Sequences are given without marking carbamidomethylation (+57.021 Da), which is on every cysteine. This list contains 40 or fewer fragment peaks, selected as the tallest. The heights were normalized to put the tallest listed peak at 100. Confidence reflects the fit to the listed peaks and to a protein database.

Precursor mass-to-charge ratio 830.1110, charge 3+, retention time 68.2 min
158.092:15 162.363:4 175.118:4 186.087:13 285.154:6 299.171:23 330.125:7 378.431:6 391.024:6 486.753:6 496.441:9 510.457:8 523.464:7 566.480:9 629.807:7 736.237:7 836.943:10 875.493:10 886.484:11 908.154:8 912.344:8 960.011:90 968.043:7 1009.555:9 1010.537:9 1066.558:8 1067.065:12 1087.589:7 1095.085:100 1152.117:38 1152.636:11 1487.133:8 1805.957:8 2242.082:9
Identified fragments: 175.12 is y_1 +R, 836.94 is y_14 2+, 886.48 is y_15 2+ +V, 960.01 is y_16 2+ +F, 1009.56 is y_17 2+ +V, 1066.56 is y_18 2+ +N, 1095.09 is y_19 2+ +G, 186.09 is b_2 +NA, 299.17 is b_3 +L, 158.09 is a_2, 285.15 is int LGN, 1067.07 is y_18 2+ 13C
Proposed peptide: NALGNVFVSELLETLAQLREDR with an M+1 precursor
Assignment confidence: fairly confident, 90%
Molecular formula: C108H179N31O36; Explained intensity: 60%; From protein: Enoyl-CoA hydratase domain-containing protein 2, mitochondrial (ECHDC2, Q86YB7); Residues: 54-75; Taxon: Homo sapiens; Neutral mass: 2487.311 Da (M+1 peak); Residues whose order the peaks leave open: N1-A2, S9-D21

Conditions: The sample comes from Homo sapiens. Proteolytic enzyme: trypsin. Fragmentation by HCD.